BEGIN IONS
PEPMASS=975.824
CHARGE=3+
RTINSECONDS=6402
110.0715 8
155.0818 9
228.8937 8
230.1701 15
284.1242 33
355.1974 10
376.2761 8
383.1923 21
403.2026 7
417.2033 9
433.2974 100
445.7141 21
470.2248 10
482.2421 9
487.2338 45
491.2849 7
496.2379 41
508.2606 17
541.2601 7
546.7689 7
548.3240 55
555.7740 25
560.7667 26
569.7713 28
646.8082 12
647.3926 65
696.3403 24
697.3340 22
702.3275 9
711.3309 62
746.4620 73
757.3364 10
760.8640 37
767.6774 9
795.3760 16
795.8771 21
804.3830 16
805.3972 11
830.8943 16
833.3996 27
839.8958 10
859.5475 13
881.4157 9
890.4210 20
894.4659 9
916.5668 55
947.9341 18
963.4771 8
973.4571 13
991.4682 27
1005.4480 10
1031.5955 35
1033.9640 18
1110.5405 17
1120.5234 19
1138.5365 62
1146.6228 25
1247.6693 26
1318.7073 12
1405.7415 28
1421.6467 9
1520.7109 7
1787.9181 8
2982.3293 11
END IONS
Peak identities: {"110.0715": "imm. H", "155.0818": "internal PG", "230.1701": "whole tag", "284.1242": "internal PGE", "376.2761": "y1", "383.1923": "internal PGEV", "417.2033": "b5^2", "433.2974": "y2", "445.7141": "b6^2", "470.2248": "internal PGEVS", "487.2338": "b7-H2O^2", "496.2379": "b7^2", "508.2606": "b2", "541.2601": "internal PGEVSA", "548.3240": "y3", "560.7667": "b8-H2O^2", "569.7713": "b8^2", "646.8082": "b10^2", "647.3926": "y4", "696.3403": "b4", "702.3275": "b11-H2O^2", "711.3309": "b11^2", "746.4620": "y5", "760.8640": "b12^2", "795.3760": "b13-H2O^2", "795.8771": "b13-H2O^2 iso1", "804.3830": "b13^2", "830.8943": "b14-H2O^2", "833.3996": "b5", "839.8958": "b14^2", "859.5475": "y6", "881.4157": "b15-H2O^2", "890.4210": "b6", "894.4659": "y16^2", "916.5668": "y7", "947.9341": "b16^2", "963.4771": "a7", "973.4571": "b7-H2O", "991.4682": "b7", "1005.4480": "b17^2", "1031.5955": "y8", "1033.9640": "b18^2", "1110.5405": "a8", "1120.5234": "b8-H2O", "1138.5365": "b8", "1146.6228": "y9", "1247.6693": "y10", "1318.7073": "y11", "1405.7415": "y12", "1421.6467": "b11", "1520.7109": "b12", "1787.9181": "y16"}
Likeliest peptide: (+229.16)-YDSTHGTFPGEVSATDN(+0.98)GIVVDGK(+229.16) 0.99
Modified residues: a TMT 6/10/11-plex tag on the N-terminus, deamidation on N17 and a TMT 6/10/11-plex tag on K24; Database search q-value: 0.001; Precursor neutral mass: 2924.450 Da

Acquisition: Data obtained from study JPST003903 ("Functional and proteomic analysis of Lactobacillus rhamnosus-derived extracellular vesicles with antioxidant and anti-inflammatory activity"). The sample analysed here came from Lacticaseibacillus rhamnosus. Experimental condition: strain: BS-Pro-8 (KCTC 15876BP); material: bacterial vesicles (extracellular vesicles and cell-derived vesicles, pooled); method: TMT 6-plex, nano-LC C18, Orbitrap Exploris 480; tmt channels: extracellular vesicles and cell-derived vesicles. The proteins underwent trypsin digestion. Fragmentation mode: HCD.